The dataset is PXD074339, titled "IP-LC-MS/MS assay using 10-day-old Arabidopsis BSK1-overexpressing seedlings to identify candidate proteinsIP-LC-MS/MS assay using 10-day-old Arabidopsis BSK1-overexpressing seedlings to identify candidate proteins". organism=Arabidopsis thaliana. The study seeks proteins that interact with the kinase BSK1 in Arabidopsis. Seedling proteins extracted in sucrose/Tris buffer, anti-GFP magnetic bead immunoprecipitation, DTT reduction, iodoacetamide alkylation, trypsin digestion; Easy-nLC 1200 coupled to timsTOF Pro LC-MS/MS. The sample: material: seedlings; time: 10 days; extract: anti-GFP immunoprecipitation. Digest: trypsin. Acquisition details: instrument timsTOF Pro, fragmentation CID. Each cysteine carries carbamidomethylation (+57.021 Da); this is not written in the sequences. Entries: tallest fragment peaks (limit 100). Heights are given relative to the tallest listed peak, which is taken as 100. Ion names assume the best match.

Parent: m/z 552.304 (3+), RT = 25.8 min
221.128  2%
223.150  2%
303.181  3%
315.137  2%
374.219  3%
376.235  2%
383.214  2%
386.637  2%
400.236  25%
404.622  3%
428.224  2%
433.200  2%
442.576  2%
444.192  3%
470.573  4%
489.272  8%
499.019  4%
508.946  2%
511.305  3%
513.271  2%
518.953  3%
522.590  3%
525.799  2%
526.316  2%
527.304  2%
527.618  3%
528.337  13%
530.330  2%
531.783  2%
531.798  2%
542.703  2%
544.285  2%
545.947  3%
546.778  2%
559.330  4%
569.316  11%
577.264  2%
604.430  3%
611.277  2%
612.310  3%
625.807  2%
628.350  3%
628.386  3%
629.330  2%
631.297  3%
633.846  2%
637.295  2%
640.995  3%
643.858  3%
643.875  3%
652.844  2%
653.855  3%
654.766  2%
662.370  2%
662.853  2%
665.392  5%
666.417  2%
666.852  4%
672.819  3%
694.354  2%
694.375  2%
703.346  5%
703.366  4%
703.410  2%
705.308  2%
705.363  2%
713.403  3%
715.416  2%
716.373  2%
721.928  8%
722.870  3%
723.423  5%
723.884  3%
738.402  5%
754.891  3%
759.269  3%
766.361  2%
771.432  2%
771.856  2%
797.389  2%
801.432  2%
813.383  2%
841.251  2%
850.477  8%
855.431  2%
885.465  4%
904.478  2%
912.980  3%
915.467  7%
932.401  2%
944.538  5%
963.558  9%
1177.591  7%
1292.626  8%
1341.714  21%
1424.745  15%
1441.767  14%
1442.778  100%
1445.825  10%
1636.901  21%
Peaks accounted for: 303.181 y3 +GAR, 400.236 y4 +P, 528.337 y5 +K, 665.392 y6 +H, 850.477 y8 +QG, 963.558 y9 +I, 525.799 y10^2 +S, 569.316 y11^2 +S, 1341.714 y13 +GF, 1442.778 y14 +T, 628.350 b12^2, 511.305 y5-NH3, 633.846 y12-H2O^2, 662.853 y13-NH3^2, 1424.745 y14-H2O
Candidates, best first: {"LVTGFSSIQGHKPGAR": 0.99}
Modified residues: none
Calculated mass: 1653.8951 Da
Share of listed intensity explained: 44%
Cleavages seen: 10 of 15